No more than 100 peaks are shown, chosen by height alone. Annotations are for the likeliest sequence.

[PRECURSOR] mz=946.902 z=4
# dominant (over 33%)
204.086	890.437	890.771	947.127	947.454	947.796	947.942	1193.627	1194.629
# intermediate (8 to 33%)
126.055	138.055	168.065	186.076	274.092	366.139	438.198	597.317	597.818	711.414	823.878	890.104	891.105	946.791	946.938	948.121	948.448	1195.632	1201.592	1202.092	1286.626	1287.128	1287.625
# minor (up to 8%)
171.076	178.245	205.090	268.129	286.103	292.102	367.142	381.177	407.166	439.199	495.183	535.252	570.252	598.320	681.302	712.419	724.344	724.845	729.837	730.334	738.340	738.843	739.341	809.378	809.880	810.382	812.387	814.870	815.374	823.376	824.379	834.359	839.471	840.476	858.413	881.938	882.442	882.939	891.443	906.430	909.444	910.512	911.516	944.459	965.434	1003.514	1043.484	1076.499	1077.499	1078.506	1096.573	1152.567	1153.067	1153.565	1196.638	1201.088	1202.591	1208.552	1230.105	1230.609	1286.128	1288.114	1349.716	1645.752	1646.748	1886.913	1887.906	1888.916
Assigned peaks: no assignments
Candidates: no confident match
Neutral mass: 3783.579 Da

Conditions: Sampled organism(s): Homo sapiens. Enzyme: trypsin. Mass spectrometer: Orbitrap Fusion Lumos. Fragmentation method: HCD.